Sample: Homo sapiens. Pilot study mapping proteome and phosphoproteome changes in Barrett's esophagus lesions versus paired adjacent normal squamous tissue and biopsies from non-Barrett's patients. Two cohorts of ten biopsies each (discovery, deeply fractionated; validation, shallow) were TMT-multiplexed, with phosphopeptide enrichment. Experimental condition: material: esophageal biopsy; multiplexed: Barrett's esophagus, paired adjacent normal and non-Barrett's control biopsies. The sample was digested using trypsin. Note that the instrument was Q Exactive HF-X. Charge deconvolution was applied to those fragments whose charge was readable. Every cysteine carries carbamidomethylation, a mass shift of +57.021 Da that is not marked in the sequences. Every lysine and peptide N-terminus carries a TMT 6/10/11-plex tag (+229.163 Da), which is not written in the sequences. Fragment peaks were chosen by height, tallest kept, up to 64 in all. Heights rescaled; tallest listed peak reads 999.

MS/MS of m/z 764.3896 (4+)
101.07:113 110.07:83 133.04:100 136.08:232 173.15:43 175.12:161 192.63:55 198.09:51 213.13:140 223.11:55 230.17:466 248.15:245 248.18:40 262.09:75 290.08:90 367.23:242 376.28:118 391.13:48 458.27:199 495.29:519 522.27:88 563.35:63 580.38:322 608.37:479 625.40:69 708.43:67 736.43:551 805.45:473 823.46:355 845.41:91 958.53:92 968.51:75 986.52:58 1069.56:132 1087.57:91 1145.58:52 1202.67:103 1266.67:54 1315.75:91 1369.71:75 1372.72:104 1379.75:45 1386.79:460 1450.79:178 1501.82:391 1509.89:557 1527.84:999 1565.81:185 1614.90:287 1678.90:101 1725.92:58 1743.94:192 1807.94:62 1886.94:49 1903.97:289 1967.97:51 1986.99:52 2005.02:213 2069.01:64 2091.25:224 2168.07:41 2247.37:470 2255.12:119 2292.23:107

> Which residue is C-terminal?
That is arginine (R).

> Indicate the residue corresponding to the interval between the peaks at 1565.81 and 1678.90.
The separation is 113.09, consistent with leucine or isoleucine (L/I) at residue mass 113.08.

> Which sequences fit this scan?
{"HQIQSYTCEIDALKGTNDSLM(ox)R": "99%"}

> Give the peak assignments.
175.12 -> y1+, 522.27 -> y4+, 1266.67 -> y9+, 1379.75 -> y10+, 1450.79 -> y11+, 1565.81 -> y12+, 1678.90 -> y13+, 1807.94 -> y14+, 1967.97 -> y15+, 2069.01 -> y16+, 367.23 -> b1+, 495.29 -> b2+, 248.15 -> b2++, 608.37 -> b3+, 736.43 -> b4+, 823.46 -> b5+, 986.52 -> b6+, 1087.57 -> b7+, 458.27 -> y4-CH4SO+, 845.41 -> y8-CH4SO+, 1202.67 -> y9-CH4SO+, 1315.75 -> y10-CH4SO+, 1386.79 -> y11-CH4SO+, 1501.82 -> y12-CH4SO+, 1614.90 -> y13-CH4SO+, 1743.94 -> y14-CH4SO+, 1903.97 -> y15-CH4SO+, 2005.02 -> y16-CH4SO+, 2168.07 -> y17-CH4SO+, 2255.12 -> y18-CH4SO+, 805.45 -> b5-H2O+, 968.51 -> b6-H2O+, 1069.56 -> b7-H2O+, 580.38 -> a3+, 708.43 -> a4+, 958.53 -> a6+, 262.09 -> TC internal, 290.08 -> CE internal, 391.13 -> TCE internal, 101.07 -> immonium Q, 110.07 -> immonium H, 133.04 -> immonium C(cam), 136.08 -> immonium Y, 230.17 -> whole tag

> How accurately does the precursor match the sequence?
Against the calculated m/z of 764.3902, the error is -0.8 ppm.

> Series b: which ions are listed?
b1, b2, b3, b4, b5, b6 and b7.

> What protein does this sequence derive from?
Desmin (DES, P17661), residues 326 to 347.